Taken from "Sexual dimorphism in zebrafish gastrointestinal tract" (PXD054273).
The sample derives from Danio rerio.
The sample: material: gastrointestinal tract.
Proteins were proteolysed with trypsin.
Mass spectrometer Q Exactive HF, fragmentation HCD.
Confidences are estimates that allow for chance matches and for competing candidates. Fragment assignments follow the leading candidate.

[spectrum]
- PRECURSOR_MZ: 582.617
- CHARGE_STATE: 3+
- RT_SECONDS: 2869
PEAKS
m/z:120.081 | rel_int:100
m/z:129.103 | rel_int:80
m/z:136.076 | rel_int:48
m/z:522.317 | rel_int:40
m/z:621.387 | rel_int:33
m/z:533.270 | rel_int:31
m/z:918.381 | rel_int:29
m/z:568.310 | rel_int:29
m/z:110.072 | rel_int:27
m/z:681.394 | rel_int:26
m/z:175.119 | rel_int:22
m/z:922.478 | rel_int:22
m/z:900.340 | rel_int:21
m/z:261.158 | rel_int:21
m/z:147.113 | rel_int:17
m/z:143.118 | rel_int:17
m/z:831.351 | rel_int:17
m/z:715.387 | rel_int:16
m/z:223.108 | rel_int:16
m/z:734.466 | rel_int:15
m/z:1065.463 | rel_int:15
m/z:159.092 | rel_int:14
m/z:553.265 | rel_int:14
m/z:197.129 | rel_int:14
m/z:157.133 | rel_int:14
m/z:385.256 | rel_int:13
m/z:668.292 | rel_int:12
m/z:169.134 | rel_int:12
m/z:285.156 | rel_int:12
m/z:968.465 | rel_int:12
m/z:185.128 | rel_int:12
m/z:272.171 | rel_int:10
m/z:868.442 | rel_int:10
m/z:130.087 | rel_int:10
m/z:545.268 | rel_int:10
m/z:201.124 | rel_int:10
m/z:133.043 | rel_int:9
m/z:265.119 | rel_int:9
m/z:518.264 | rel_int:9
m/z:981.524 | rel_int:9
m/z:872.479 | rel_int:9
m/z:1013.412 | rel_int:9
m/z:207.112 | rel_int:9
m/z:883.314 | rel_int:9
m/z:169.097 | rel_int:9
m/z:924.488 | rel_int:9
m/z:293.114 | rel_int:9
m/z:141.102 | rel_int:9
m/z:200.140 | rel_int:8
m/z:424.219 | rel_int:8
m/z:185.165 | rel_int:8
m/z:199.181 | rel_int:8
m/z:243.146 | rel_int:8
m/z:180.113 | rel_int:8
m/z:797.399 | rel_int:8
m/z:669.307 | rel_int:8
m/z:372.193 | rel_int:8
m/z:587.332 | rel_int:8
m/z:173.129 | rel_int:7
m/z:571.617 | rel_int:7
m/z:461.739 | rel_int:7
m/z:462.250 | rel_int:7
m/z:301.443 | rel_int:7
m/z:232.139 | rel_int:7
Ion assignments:
imm F: 120.081
y1-H2O: 129.103
imm Y: 136.076
y7: 918.381
b5: 568.310
b6: 681.394
y2: 261.158
y1: 147.113
y6: 831.351
y8: 1065.463
y4: 553.265
y5: 668.292
y1-NH3: 130.087
y3: 424.219
b2: 243.146
b3: 372.193
Candidates: {"NKEPVLFSYDEYNK": "very high"}
Mods: none | Theoretical neutral mass: 1744.8308 Da | Intensity explained: 42% | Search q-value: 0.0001 | Protein match: Collagen alpha-1(X) chain (col10a1b, A0ACD6B7A9) | Residues: 596-609 | Protein's organism: Danio rerio | Stretches of unproven order: N1-K2, P4-V5